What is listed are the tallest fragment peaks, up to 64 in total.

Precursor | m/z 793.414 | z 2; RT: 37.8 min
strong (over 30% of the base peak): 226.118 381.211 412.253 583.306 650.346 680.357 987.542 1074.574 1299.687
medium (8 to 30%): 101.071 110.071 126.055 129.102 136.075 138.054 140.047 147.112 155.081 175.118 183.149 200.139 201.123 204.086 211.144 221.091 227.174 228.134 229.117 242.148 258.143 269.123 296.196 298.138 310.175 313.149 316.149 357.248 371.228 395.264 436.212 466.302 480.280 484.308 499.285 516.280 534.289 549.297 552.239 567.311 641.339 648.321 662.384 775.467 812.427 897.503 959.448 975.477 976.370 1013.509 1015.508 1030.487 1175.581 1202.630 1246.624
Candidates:
1. ATNPQSPDIILSSSR	99%
Modifications: none
Molecular formula: C66H112N20O25
Explained intensity: 36%
From protein: Small ribosomal subunit protein RACK1 (LOC116294139, A0A6P8HXZ7)
Neutral mass: 1584.813 Da
Cleavage: one end was not made by the enzyme
Order not shown by the fragments: A1-N3, P7-D8
Peak labels: 101.071 is immonium Q, 155.081 is b_2-H2O, 175.118 is y_1, 269.123 is b_3-H2O, 313.149 is int TNP, 436.212 is y_4, 549.297 is y_5, 641.339 is y_12-H2O++, 650.346 is y_12++, 662.384 is y_6, 775.467 is y_7, 987.542 is y_9, 1074.574 is y_10, 1202.630 is y_11, 1299.687 is y_12

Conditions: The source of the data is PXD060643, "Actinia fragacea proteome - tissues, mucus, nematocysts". The sample material stems from Actinia fragacea. Experimental condition: extract: SDT buffer protein extract, trypsin digest. The protease here was trypsin. Mass spectrometer: Q Exactive HF.